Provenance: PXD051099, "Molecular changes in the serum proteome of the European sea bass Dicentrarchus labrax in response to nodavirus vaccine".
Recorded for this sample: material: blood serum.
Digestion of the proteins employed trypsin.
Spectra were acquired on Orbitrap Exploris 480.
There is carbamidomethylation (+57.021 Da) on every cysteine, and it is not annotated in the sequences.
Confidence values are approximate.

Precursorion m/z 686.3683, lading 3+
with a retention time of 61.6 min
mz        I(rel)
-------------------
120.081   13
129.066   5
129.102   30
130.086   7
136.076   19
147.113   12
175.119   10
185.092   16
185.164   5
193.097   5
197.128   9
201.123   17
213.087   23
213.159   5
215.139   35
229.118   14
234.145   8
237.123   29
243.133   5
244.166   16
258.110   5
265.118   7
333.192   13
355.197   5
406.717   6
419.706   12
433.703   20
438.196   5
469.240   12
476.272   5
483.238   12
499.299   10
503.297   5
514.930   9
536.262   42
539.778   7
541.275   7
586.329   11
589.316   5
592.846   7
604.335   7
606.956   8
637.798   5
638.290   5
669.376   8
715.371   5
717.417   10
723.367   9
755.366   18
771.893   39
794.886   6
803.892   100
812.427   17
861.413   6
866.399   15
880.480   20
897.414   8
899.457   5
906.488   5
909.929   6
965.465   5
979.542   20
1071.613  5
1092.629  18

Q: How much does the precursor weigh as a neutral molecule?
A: The calculation (m/z − 1.00728) × 3 returns 2056.083 Da.

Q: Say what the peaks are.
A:
y1 +K	147.113
y2 +S	234.145
y4 +EL	476.272
y5 +Q	604.335
y6 +I	717.417
y7 +Y	880.480
y8 +V	979.542
y9 +L	1092.629
b2 +VE	229.118
b7	866.399
b7(2+)	433.703
b8 +V	965.465
b8(2+)	483.238
b9(2+) +L	539.778
b10(2+) +V	589.316
y1-H2O	129.102
y1-NH3	130.086
y15-NH3(2+)	906.488
a2	201.123
imm Y	136.076

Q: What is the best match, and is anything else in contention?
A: {"VEQKEDHVLVYIQELSK": "99%"}

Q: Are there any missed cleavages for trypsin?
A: The sequence shows 1: after K4.

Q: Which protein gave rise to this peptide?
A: Alpha-2-macroglobulin (LOC127362163, A0A8P4KEH9), residues 1401 to 1417.

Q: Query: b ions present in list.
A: b2, b7, b8, b9 and b10.